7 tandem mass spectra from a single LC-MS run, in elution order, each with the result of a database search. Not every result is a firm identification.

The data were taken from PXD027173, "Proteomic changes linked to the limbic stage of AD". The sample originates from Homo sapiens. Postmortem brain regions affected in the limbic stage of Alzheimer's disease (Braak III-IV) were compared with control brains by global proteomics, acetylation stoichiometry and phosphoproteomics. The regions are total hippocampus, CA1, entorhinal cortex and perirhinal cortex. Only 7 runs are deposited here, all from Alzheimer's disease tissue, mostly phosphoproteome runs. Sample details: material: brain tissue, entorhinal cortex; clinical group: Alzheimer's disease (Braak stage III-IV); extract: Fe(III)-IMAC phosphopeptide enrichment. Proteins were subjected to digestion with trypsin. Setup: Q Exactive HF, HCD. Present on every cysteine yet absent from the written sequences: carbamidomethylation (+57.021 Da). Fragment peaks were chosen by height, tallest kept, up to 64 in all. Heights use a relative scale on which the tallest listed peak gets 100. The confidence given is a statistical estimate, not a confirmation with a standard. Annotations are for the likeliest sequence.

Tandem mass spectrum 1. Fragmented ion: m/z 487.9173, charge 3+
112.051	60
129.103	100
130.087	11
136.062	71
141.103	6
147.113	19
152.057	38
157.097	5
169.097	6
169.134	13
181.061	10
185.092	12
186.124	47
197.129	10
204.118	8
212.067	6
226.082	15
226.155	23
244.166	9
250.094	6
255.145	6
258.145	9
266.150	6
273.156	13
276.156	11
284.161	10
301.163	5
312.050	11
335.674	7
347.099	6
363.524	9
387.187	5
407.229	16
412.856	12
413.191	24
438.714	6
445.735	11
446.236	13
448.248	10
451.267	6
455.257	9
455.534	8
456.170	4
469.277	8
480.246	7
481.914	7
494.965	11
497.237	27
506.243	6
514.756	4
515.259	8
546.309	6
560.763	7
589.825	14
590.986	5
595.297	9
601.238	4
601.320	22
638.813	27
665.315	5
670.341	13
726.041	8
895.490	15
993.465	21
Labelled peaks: y1 (147.113), y2 (276.156), y5 (601.320), y5^2+ (301.163), y8 (993.465), y8^2+ (497.237), y10^2+ (595.297), y11^2+ (638.813), b2 (186.124), b3 (273.156), b5 (469.277), y1-18 (129.103), y1-17 (130.087), y2-18 (258.145), y3-18 (387.187), y6-98 (670.341), y6-98^2+ (335.674), y8-98 (895.490), y8-98^2+ (448.248), y10-98^2+ (546.309), y11-98^2+ (589.825), b2-17 (169.097), b3-18 (255.145), b5-18 (451.267), p-98^3+ (455.257), p-18^3+ (481.914), int. SPV-18 (266.150), int. SPV (284.161)
Sequence: GKSPVPKS(+79.97)PVEEK
Certainty: 99%

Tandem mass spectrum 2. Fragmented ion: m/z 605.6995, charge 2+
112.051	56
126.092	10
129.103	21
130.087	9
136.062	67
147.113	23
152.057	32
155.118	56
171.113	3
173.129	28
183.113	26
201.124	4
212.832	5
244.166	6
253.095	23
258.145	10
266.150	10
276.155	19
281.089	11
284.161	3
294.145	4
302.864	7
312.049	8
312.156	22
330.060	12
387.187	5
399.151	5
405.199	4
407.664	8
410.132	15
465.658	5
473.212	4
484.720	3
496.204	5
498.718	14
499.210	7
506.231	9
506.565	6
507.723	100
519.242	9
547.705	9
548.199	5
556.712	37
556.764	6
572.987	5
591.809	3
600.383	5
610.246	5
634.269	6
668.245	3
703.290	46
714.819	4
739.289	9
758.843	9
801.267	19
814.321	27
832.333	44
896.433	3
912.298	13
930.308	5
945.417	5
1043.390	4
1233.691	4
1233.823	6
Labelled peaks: y1 (147.113), y2 (276.155), y3 (405.199), y4 (519.242), y5 (634.269), y6 (801.267), y7 (930.308), y7^2+ (465.658), y8 (1043.390), b2 (281.089), b3 (410.132), y1-18 (129.103), y1-17 (130.087), y2-18 (258.145), y3-18 (387.187), y6-98 (703.290), y7-98 (832.333), y7-18 (912.298), y8-98 (945.417), y8-98^2+ (473.212), b2-98 (183.113), b3-98 (312.156), a2 (253.095), p-98^2+ (556.712)
Sequence: S(+79.97)LES(+79.97)DNEEK
Certainty: 99%

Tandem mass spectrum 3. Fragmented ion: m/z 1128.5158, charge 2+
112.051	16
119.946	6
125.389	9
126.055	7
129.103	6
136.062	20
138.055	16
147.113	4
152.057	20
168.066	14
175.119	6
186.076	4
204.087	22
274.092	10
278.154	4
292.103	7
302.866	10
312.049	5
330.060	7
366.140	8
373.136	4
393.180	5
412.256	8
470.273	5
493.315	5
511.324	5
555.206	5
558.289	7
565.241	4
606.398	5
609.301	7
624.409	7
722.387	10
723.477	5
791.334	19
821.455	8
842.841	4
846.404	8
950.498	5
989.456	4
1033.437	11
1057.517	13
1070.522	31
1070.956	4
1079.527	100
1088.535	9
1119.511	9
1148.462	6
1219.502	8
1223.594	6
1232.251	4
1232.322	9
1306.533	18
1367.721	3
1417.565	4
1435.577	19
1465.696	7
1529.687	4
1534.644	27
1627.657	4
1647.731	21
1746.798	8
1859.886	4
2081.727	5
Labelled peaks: y1 (175.119), y4 (565.241), y6 (791.334), y8 (1033.437), y9 (1148.462), y10 (1219.502), y11 (1306.533), y12 (1435.577), y13 (1534.644), y14 (1647.731), y15 (1746.798), y16 (1859.886), b5 (609.301), b6 (722.387), b7 (821.455), b8 (950.498), b11 (1223.594), b13 (1465.696), b15^2+ (846.404), y12-18 (1417.565), b4-98 (412.256), b5-98 (511.324), b6-98 (624.409), b7-98 (723.477), b13-98 (1367.721), p-98^2+ (1079.527), p-18^2+ (1119.511)
Sequence: KTS(+79.97)LVIVESADNQPETCER
Certainty: 50%
Other contenders: KT(+79.97)SLVIVESADNQPETCER [45%]

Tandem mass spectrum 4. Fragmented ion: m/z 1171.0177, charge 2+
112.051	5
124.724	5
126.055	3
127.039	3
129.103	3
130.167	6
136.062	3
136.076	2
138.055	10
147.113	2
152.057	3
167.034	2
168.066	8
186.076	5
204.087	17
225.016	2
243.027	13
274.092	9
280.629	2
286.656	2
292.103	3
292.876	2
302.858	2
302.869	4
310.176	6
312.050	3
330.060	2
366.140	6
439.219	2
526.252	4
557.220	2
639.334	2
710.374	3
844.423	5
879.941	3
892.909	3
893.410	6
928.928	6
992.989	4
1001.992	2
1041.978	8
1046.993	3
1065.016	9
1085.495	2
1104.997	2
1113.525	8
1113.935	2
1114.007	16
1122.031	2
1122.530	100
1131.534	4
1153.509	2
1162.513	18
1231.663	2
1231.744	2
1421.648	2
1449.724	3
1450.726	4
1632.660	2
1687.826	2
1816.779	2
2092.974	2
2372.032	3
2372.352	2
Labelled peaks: y1 (147.113), y2 (310.176), y3 (439.219), y4 (526.252), y5 (639.334), y6 (710.374), y12 (1449.724), y15^2+ (892.909), b6 (557.220), y1-18 (129.103), y20-17^2+ (1104.997), p-98^2+ (1122.031), p-17^2+ (1162.513), imm Y (136.076), y12 isotope (1450.726)
Sequence: DGSPEAPAS(+79.97)PEREEVALSEYK
Certainty: 90%

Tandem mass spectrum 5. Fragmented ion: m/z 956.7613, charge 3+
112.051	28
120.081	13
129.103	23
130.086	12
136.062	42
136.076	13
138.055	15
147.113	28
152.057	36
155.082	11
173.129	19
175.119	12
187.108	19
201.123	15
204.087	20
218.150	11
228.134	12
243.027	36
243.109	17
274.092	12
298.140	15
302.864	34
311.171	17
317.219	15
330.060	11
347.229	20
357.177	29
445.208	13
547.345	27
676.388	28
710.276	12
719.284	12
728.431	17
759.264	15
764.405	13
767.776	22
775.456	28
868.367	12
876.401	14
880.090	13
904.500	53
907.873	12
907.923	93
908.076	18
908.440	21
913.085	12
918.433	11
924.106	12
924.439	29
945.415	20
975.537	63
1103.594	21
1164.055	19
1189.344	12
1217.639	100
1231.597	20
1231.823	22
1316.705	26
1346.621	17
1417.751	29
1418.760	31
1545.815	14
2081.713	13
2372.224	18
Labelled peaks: y1 (147.113), y3 (347.229), y5 (547.345), y6 (676.388), y7 (775.456), y8 (904.500), y9 (975.537), y10 (1103.594), y11 (1217.639), y12 (1316.705), y13 (1417.751), y14 (1545.815), y1-18 (129.103), y1-17 (130.086), y14-18^2+ (764.405), b14-18^2+ (767.776), p-98^3+ (924.106), p-98^3+ isotope (924.439), y13 isotope (1418.760)
Sequence: QDKS(+79.97)SGASSES(+79.97)VQTVNQAEVESLTVK
Certainty: 10%
Other contenders: QDKS(+79.97)S(+79.97)GASSESVQTVNQAEVESLTVK [10%]; QDKSS(+79.97)GASSES(+79.97)VQTVNQAEVESLTVK [10%]; QDKS(+79.97)SGAS(+79.97)SESVQTVNQAEVESLTVK [10%]

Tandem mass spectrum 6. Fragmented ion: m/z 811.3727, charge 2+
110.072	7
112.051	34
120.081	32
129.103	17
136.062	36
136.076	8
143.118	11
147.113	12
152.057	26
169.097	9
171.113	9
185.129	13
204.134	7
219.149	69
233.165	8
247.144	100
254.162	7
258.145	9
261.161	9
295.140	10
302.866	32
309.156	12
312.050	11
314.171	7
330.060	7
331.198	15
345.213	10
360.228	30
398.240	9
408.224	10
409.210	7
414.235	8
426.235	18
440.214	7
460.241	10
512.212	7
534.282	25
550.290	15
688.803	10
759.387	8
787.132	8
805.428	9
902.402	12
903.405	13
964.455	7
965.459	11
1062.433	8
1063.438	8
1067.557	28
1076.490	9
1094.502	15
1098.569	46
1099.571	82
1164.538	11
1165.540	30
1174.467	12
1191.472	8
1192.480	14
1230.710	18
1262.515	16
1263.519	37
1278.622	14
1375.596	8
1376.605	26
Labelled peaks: y1 (147.113), y3 (345.213), y4 (512.212), y7 (902.402), y8 (1062.433), y9 (1191.472), y10 (1262.515), y11 (1375.596), b2 (247.144), b3 (360.228), y1-18 (129.103), y4-98 (414.235), y8-98 (964.455), y10-98 (1164.538), a2 (219.149), int. LAE (314.171), imm F (120.081), imm Y (136.076), y7 isotope (903.405), y8 isotope (1063.438)
Sequence: VFLAECYNLS(+79.97)PTK
Certainty: 98%

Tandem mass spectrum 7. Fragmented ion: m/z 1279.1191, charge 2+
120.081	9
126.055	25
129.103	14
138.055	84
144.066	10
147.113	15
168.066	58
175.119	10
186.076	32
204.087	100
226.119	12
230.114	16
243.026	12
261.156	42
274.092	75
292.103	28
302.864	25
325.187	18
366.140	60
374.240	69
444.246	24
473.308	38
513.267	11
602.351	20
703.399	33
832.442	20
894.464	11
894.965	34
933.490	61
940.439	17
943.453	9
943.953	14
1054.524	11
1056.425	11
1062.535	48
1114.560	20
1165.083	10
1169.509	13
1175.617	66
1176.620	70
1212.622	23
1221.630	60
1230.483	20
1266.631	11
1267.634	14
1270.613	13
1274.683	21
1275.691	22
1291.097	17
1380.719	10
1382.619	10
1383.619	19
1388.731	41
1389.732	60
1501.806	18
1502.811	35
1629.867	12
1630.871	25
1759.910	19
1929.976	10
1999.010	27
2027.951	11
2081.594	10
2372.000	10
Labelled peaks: y1 (147.113), y2 (261.156), y3 (374.240), y4 (473.308), y5 (602.351), y6 (703.399), y7 (832.442), y8 (933.490), y9 (1062.535), y10 (1175.617), y11 (1274.683), y12 (1388.731), y13 (1501.806), y14 (1629.867), b4 (444.246), b9 (1056.425), b10 (1169.509), b12 (1382.619), y1-18 (129.103), y17-17 (1929.976), b3-18 (325.187), b5-98 (513.267), p-17^2+ (1270.613), y10 isotope (1176.620), y11 isotope (1275.691), y12 isotope (1389.732)
Sequence: LTQTS(+79.97)STEQLNVLETETEVLNK
Certainty: 45%
Other contenders: LTQTSS(+79.97)TEQLNVLETETEVLNK [35%]; LTQTSST(+79.97)EQLNVLETETEVLNK [15%]